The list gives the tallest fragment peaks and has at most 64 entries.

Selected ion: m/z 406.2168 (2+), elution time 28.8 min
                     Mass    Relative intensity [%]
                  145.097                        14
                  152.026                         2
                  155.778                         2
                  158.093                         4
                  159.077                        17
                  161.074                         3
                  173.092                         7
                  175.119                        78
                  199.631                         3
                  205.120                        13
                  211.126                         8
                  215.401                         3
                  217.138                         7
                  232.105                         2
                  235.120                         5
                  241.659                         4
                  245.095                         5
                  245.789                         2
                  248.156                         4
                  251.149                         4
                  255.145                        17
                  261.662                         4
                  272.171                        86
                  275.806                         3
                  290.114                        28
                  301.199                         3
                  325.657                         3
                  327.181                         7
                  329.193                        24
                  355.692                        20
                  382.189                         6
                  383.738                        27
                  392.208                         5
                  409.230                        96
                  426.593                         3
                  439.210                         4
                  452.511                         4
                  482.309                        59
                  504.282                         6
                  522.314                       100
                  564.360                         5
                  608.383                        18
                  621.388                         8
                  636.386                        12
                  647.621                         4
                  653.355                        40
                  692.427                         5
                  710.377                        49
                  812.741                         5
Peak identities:
158.093 y1-17
159.077 b2
175.119 y1
235.120 int. HP
251.149 int. IH
255.145 y2-17
261.662 y4^2
272.171 y2
290.114 b3
327.181 y5^2
355.692 y6^2
382.189 int. MIH
392.208 y3-17
409.230 y3
439.210 int. GMIH
522.314 y4
653.355 y5
710.377 y6
What it could be:
- TGMIHPR - 0.99
Modifications: none | Formula: C34H58N12O9S | Precursor error: +2.5 ppm

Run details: The sample is from Arabidopsis thaliana. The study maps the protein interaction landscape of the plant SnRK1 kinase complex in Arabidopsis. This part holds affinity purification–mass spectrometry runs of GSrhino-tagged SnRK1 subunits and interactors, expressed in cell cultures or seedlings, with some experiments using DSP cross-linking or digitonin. Enzyme: trypsin.